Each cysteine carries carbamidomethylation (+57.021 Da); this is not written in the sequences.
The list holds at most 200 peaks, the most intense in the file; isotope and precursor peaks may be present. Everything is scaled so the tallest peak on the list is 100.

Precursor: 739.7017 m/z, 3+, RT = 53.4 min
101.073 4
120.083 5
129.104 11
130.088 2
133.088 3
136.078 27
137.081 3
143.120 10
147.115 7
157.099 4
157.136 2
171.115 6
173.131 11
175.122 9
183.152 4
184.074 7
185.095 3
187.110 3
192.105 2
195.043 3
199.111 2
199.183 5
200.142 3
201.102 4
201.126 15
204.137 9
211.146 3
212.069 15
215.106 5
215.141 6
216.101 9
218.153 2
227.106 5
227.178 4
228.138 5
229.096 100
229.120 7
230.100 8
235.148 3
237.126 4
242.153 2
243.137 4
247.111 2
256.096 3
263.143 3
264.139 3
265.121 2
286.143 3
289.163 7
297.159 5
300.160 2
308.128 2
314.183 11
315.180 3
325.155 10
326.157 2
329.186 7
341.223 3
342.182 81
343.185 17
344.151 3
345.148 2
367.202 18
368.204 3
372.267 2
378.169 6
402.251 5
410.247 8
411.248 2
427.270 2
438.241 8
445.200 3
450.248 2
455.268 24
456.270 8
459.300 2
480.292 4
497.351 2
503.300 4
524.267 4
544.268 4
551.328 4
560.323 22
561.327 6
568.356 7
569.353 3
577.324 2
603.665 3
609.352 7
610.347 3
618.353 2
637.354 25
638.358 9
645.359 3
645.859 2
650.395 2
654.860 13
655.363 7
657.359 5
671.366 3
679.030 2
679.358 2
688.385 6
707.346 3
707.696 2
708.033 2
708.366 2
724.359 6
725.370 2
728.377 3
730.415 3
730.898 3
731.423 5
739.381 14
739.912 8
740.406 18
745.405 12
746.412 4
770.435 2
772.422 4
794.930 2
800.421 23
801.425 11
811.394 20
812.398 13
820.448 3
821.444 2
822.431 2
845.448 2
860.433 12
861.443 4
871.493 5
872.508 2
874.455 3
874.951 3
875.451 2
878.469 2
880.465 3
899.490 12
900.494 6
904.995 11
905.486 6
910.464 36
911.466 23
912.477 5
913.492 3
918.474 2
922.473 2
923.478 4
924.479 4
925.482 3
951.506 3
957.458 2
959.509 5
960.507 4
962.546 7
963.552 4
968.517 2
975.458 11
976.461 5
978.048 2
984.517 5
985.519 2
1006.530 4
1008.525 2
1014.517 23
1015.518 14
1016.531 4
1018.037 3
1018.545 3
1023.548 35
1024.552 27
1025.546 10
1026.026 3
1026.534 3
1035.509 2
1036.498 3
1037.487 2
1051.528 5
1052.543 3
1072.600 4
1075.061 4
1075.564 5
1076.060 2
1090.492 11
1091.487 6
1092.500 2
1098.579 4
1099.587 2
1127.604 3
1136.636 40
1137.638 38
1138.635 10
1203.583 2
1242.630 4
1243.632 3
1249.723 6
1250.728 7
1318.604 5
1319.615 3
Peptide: RYGFIYVDLDDN(+0.98)GQGTLNR - 0.99
PTMs: deamidation on N12; Explained intensity: 24%; Backbone bonds with an ion: 15 of 18; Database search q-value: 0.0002; From protein: Glycoside hydrolase family 1 protein (RAK27_07755, A0AAW9JTG2); Measured neutral mass: 2216.083 Da
Ion assignments:
Q immonium 101.073
F immonium 120.083
Y immonium 136.078
Y immonium isotope 137.081
y(1)+ 175.122
y(2)+ 289.163
internal TLN 329.186
internal DLD 344.151
internal YVD 378.169
y(3)+ 402.251
b(7)++ 450.248
y(4)+ 503.300
b(4)+ 524.267
y(5)+ 560.323
y(5)+ isotope 561.327
b(5)+ 637.354
b(5)+ isotope 638.358
y(6)+ 688.385
y(7)-NH3+ 728.377
y(7)+ 745.405
y(7)+ isotope 746.412
a(6)+ 772.422
b(6)+ 800.421
b(6)+ isotope 801.425
y(8)+ 860.433
y(8)+ isotope 861.443
a(7)+ 871.493
b(7)+ 899.490
b(7)+ isotope 900.494
y(9)-H2O+ 957.458
y(9)+ 975.458
y(9)+ isotope 976.461
b(8)+ 1014.517
b(8)+ isotope 1015.518
y(10)+ 1090.492
y(10)+ isotope 1091.487
b(9)+ 1127.604
y(11)+ 1203.583
b(10)+ 1242.630
b(10)+ isotope 1243.632
y(12)+ 1318.604
y(12)+ isotope 1319.615

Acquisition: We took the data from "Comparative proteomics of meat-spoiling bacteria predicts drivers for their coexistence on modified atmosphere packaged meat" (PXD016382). The sample: material: bacterial cells; medium: meat simulation medium; time: exponential growth phase. The proteins underwent trypsin digestion. Instrument: Q Exactive HF-X (fragmentation by HCD).